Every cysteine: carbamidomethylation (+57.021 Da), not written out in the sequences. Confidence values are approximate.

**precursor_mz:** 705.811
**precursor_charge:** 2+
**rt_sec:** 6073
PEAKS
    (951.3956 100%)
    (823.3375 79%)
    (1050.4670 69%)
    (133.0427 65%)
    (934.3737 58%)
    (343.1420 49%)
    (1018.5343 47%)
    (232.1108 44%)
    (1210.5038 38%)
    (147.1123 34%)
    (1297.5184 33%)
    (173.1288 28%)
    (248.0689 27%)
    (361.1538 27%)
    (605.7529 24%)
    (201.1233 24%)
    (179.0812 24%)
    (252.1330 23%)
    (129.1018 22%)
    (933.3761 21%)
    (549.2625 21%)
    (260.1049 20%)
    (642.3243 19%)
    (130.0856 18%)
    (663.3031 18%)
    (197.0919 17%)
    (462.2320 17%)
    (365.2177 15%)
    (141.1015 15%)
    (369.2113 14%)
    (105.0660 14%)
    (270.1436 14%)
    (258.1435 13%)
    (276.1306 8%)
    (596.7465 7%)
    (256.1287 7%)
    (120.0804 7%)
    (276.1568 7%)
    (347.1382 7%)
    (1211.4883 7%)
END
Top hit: LSCVQCNSWEK
Match confidence: 0.99
Alternative assignments: n/a
Intensity explained: 79%; From protein: Ly6/PLAUR domain-containing protein 8 (LYPD8, Q6UX82); Position in protein: 20-30; Stretches of unproven order: none
Marked peaks: 147.11: y1 +K | 276.16: y2 +E | 462.23: y3 +W | 549.26: y4 +S | 663.30: y5 +N | 823.34: y6 +C | 951.40: y7 +Q | 1050.47: y8 +V | 1210.50: y9 +C | 605.75: y9++ | 1297.52: y10 +S | 201.12: b2 +LS | 361.15: b3 +C | 129.10: y1-H2O | 130.09: y1-NH3 | 258.14: y2-H2O | 933.38: y7-H2O | 934.37: y7-NH3 | 596.75: y9-H2O++ | 343.14: b3-H2O | 173.13: a2 | 232.11: internal CV-CO | 248.07: internal SC | 260.10: internal CV | 347.14: internal SCV | 133.04: immonium C(cam)

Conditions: The specimen is from Homo sapiens. Recorded for this sample: fraction: 01. Fragmented using HCD.